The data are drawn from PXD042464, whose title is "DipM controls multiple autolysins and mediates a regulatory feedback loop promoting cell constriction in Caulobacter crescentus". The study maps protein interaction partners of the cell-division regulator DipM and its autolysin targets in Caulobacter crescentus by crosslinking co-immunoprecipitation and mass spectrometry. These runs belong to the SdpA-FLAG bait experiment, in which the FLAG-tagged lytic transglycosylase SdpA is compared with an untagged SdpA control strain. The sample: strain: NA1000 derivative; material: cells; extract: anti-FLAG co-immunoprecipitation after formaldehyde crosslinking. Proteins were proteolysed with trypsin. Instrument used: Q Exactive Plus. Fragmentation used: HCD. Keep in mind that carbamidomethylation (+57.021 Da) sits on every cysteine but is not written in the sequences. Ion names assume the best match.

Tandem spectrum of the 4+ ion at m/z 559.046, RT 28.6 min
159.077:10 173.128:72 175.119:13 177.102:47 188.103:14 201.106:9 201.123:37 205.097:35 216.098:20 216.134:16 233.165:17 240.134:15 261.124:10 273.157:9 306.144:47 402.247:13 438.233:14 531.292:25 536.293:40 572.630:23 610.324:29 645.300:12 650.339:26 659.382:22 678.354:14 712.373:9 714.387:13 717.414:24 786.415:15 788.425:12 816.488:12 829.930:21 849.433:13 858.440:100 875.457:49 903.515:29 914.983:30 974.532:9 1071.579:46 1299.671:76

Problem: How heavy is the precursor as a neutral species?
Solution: It comes to 2232.155 Da, via (m/z − 1.00728) × 4.

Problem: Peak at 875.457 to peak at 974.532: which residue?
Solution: A gap of 99.075 fits valine (V), residue mass 99.068.

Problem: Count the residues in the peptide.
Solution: 21 residues.

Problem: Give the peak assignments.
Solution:
175.119  y1 +R
402.247  y3 +VQ
531.292  y4 +E
659.382  y5 +K
788.425  y6 +E
875.457  y7 +S
438.233  y7(2+)
974.532  y8 +V
1071.579  y9 +P
536.293  y9(2+)
1299.671  y11 +PM
650.339  y11(2+)
714.387  y12(2+) +K
786.415  y14(2+) +GS
829.930  y15(2+) +S
858.440  y16(2+) +G
572.630  y16(3+)
914.983  y17(2+) +L
610.324  y17(3+)
678.354  y19(3+) +GF
201.123  b2 +VT
849.433  y16-18(2+)
240.134  b3-18
173.128  a2
159.077  int TG
177.102  int GF-28
205.097  int GF
216.134  int SK
273.157  int GSK
306.144  int TGF

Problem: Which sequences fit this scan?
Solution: VTGFLGSGSKPMPVSEKEVQR
Chance of being right: 0.99

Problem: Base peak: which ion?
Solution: The peak at m/z 858.440 is y16(2+): the last 16 residues (GSGSKPMPVSEKEVQR), charge 2+.

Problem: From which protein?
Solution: Transcription termination/antitermination protein NusG (nusG, A0A0H3CCY8), residues 93 to 113.

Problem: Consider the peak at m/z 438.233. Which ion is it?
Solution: The ion y7(2+) gives the peak at m/z 438.233; it corresponds to the last 7 residues (SEKEVQR), charge 2+.

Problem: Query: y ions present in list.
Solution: y1, y3, y4, y5, y6, y7, y8, y9, y11, y12, y14, y15, y16, y17 and y19.